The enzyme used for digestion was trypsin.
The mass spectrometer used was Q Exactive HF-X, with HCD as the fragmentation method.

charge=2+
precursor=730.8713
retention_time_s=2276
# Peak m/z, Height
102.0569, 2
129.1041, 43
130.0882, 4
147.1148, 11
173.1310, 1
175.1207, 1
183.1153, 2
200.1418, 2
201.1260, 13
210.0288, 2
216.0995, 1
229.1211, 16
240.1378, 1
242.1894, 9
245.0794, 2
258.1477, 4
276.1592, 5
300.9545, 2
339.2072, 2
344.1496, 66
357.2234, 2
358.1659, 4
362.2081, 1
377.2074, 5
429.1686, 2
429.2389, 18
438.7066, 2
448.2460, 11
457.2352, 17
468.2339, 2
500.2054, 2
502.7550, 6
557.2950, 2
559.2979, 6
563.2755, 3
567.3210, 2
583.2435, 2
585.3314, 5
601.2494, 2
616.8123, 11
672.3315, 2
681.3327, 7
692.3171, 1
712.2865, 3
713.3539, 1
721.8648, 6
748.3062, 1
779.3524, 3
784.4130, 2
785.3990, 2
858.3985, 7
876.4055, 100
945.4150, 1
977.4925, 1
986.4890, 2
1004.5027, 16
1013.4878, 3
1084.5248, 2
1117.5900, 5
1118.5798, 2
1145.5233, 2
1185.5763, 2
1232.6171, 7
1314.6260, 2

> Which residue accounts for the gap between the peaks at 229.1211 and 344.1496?
Between the peaks lies a gap of 115.0285, matching aspartate (D), for which the residue mass is 115.0269.

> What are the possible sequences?
VEDLKPSEDATEK
P(correct): 99%

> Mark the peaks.
147.1148: y1
276.1592: y2
377.2074: y3
448.2460: y4
563.2755: y5
692.3171: y6
779.3524: y7
876.4055: y8
438.7066: y8^2+
1004.5027: y9
502.7550: y9^2+
1117.5900: y10
559.2979: y10^2+
1232.6171: y11
616.8123: y11^2+
681.3327: y12^2+
229.1211: b2
344.1496: b3
457.2352: b4
585.3314: b5
1013.4878: b9
1084.5248: b10
1185.5763: b11
1314.6260: b12
129.1041: y1-18
130.0882: y1-17
258.1477: y2-18
858.3985: y8-18
986.4890: y9-18
672.3315: y12-18^2+
567.3210: b5-18
201.1260: a2
429.2389: a4
721.8648: p-18^2+
242.1894: internal LK
245.0794: internal ED
358.1659: internal EDL
429.1686: internal PSED
500.2054: internal PSEDA
102.0569: E immonium

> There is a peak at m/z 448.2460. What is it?
m/z 448.2460 is due to y4, that is, the last 4 residues (ATEK), charge 1+.

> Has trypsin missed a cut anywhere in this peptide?
No missed cleavages.